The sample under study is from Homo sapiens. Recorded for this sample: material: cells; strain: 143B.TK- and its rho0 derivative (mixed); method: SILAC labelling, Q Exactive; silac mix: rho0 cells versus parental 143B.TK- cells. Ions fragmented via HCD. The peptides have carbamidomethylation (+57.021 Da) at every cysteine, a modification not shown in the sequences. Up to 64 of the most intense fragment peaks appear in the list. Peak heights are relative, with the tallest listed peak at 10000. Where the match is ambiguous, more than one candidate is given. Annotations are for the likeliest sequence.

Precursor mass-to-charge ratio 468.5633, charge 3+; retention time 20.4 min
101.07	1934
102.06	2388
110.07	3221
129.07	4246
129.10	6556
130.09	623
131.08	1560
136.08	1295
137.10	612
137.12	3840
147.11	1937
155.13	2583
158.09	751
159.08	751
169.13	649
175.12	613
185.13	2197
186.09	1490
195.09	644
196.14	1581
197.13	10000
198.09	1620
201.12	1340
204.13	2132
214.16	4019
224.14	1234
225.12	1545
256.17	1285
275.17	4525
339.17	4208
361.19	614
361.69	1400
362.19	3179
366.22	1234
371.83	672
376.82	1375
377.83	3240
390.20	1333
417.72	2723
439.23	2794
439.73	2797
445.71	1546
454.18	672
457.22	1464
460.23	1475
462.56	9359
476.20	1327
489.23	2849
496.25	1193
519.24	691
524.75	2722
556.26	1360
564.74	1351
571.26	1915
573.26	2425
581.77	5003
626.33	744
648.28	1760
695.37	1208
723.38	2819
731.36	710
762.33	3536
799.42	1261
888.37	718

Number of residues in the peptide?
Residues: 13.

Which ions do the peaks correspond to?
147.11 (y_1+ +K); 204.13 (y_2+ +G); 275.17 (y_3+ +A); 390.20 (y_4+ +D); 519.24 (y_5+ +E); 648.28 (y_6+ +E); 762.33 (y_7+ +N); 445.71 (y_8++ +K); 489.23 (y_9++ +S); 524.75 (y_10++ +A); 581.77 (y_11++ +N); 129.10 (y_1-H2O+); 130.09 (y_1-NH3+); 573.26 (y_11-NH3++); 224.14 (b_2-H2O+); 225.12 (b_2-NH3+); 339.17 (b_3-NH3+); 496.25 (b_5-H2O+); 556.26 (b_10-H2O++); 101.07 (a_1+); 214.16 (a_2+); 462.56 (precursor-H2O+++); 102.06 (E immonium)

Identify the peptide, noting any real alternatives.
QINASKNEEDAGK - very strong, 99%

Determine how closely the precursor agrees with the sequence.
The m/z calculates to 468.5636, so the error is -0.5 ppm.